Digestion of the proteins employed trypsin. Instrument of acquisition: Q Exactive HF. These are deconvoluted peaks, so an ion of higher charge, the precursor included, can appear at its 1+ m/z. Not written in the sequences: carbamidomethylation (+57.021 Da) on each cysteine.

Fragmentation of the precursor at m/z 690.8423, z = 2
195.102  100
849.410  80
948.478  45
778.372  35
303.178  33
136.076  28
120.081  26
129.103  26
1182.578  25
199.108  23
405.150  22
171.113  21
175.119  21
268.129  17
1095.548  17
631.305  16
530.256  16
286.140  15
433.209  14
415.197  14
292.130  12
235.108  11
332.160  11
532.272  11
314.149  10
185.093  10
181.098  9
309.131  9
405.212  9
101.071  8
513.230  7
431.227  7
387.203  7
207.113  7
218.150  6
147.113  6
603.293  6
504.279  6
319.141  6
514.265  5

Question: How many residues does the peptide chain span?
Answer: 12 residues in total.

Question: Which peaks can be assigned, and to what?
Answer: {"y1": 175.119, "y4": 530.256, "y5": 631.305, "y6": 778.372, "y7": 849.410, "y9": 1095.548, "y10": 1182.578, "b2": 199.108, "b3": 286.140, "b4": 433.209, "b5": 532.272, "b9": 948.478, "y4-NH3": 513.230, "b2-H2O": 181.098, "b3-H2O": 268.129, "b4-H2O": 415.197, "b5-H2O": 514.265, "a2": 171.113, "a4": 405.212, "a5": 504.279, "internal PS": 185.093, "internal SF-CO": 207.113, "internal SF": 235.108, "internal PSF-H2O": 314.149, "internal PSF": 332.160, "internal PSFV": 431.227, "immonium F": 120.081}

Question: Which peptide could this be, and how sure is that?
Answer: TPSFVAFTPEER (99%)

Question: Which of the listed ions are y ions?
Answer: y1, y4, y5, y6, y7, y9 and y10.

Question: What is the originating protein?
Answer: Ribosome-associated molecular chaperone SSB1 (SSB1, P11484), residues 40 to 51.